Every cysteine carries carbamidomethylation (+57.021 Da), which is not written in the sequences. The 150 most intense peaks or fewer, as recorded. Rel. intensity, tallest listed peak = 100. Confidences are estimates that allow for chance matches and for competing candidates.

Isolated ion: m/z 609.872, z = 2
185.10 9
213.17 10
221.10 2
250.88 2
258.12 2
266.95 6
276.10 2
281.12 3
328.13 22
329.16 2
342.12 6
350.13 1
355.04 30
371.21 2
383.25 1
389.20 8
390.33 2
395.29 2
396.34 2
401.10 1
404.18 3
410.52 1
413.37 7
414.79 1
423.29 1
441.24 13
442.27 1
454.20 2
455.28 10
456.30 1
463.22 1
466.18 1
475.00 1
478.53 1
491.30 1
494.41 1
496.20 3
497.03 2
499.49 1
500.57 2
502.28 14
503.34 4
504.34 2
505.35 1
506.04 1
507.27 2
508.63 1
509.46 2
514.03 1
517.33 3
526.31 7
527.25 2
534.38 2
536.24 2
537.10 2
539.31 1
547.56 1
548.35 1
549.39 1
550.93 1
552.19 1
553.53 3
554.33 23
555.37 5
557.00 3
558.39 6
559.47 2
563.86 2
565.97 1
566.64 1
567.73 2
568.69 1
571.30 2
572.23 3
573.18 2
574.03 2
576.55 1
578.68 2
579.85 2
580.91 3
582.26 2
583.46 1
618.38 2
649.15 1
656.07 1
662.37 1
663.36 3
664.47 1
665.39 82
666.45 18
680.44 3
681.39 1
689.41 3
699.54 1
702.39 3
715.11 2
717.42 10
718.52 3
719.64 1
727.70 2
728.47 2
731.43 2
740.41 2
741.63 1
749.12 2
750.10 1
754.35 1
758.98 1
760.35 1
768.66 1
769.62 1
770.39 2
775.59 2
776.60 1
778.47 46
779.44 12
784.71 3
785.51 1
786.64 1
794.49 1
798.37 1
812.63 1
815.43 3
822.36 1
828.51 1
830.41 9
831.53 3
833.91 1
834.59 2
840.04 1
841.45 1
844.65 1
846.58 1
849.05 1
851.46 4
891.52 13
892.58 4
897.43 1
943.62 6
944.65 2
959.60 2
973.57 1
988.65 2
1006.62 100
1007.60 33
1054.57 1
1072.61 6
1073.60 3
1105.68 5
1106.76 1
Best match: LVDLLYIIEK [99%]
Modified residues: none; Chemical formula: C59H99N11O16; Calculated mass: 1217.7271 Da; Source protein: Heat-inducible transcription repressor HrcA (hrcA, Q602E0); Residues: 249-258; Residues whose order the peaks leave open: none
Peaks accounted for: a2 at 185.10; b2 at 213.17; y2 at 276.10; b3 at 328.13; y3 at 389.20; y3 iso1 at 390.33; b4 at 441.24; b4 iso1 at 442.27; y4 at 502.28; y4 iso1 at 503.34; a5 at 526.31; b5-18 at 536.24; b5 at 554.33; b5 iso1 at 555.37; y5 at 665.39; y5 iso1 at 666.45; a6 at 689.41; b6 at 717.42; b6 iso1 at 718.52; y6 at 778.47; y6 iso1 at 779.44; b7 at 830.41; b7 iso1 at 831.53; y7 at 891.52; y7 iso1 at 892.58; b8 at 943.62; b8 iso1 at 944.65; y8-18 at 988.65; y8 at 1006.62; y8 iso1 at 1007.60; b9 at 1072.61; b9 iso1 at 1073.60; y9 at 1105.68; y9 iso1 at 1106.76

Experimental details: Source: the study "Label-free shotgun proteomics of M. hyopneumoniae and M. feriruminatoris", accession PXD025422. Species listed for the study: Mesomycoplasma hyopneumoniae 232 and Mycoplasma feriruminatoris. Conditions of this sample: strain: 232; material: cells; medium: Hayflick medium without glucose with 0.5% sodium pyruvate; time: 48 h growth. Proteins were cut into peptides with trypsin. Mass spectrometer: LTQ Orbitrap Velos. Fragmentation method: CID. Low-resolution MS/MS; allow 0.5 m/z on fragment masses.